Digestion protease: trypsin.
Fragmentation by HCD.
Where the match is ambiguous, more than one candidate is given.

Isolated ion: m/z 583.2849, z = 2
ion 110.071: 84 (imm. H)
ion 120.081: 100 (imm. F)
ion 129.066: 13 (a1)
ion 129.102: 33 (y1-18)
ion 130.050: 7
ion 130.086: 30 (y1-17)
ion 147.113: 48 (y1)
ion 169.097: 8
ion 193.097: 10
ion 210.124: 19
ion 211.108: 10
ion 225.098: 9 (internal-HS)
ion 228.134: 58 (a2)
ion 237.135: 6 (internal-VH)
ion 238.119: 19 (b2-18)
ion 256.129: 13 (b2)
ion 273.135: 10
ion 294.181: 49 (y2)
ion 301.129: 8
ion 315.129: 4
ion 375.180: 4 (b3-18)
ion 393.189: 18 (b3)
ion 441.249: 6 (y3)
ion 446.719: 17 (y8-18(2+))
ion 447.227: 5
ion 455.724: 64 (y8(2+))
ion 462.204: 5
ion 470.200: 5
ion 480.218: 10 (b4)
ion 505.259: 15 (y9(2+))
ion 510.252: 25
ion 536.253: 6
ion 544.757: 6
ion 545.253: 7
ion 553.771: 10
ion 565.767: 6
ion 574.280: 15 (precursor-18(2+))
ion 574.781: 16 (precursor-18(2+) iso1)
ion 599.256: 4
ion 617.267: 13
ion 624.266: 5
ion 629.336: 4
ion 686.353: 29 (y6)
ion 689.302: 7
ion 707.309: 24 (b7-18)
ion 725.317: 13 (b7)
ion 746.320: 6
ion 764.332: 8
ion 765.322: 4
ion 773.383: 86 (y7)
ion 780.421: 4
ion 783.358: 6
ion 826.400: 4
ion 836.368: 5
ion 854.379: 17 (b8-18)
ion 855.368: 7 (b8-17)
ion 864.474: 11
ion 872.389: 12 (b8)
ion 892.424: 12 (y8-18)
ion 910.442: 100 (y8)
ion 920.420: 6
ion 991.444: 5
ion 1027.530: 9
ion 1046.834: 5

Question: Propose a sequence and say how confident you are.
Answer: (+42.01)-NVHSGSTFFK [high, 99%]

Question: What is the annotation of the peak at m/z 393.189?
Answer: m/z 393.189 is b3: the first 3 residues (NVH), charge 1+.

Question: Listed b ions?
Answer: b2, b3, b4, b7 and b8.